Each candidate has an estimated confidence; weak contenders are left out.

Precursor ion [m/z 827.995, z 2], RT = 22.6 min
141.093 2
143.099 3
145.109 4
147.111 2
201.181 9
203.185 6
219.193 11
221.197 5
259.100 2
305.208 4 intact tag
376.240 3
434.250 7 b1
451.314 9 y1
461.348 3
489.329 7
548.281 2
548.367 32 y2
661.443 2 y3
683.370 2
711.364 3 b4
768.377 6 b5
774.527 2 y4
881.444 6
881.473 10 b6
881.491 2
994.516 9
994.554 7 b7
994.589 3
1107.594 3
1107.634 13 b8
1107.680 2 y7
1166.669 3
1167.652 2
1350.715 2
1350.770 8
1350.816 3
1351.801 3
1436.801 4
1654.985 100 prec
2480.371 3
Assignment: (+304.21)-EGGYGLIIPK(+304.21)
Probability: 99%
Monoisotopic mass: 1653.9915 Da | Matched intensity: 63% | Backbone bonds with an ion: 8 of 9 | From protein: Sigma 54 modulation/S30EA ribosomal protein C-terminal domain-containing protein (Ahy_B10g103877, A0A444X4A7) | Location: 263-272 | Organism: Arachis hypogaea | Neutral mass: 1653.975 Da

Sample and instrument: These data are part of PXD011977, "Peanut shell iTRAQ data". Origin (species): Arachis hypogaea. The sample: run type: fraction series; material: shell; extract: high-pH reversed-phase peptide fraction; itraq channels: mixed treatment conditions. The peptides result from digestion with trypsin. MS instrument: TripleTOF 5600.